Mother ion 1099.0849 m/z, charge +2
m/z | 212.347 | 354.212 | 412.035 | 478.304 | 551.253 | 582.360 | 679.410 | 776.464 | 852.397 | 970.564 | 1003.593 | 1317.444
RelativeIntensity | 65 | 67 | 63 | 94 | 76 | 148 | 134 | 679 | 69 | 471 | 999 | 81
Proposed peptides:
1. SGGSAGGLAEGAGALAPPPPPPQIK (weak, 60%)
2. another sequence or form (weak, 40%)
Precursor neutral mass: 2196.155 Da
Marked peaks:
y5 582.360
y6 679.410
y7 776.464
y9 970.564

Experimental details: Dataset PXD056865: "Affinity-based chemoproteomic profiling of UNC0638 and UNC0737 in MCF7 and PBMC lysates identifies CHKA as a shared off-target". Origin (species): Homo sapiens. Sample conditions: strain: MCF7; material: whole cell lysate; extract: affinity pull-down on immobilised UNC0965 (biotinylated UNC0638). The proteins had been digested by trypsin. Acquisition was done on Q Exactive. Fragment peaks have been charge-reduced to 1+ wherever their charge could be determined.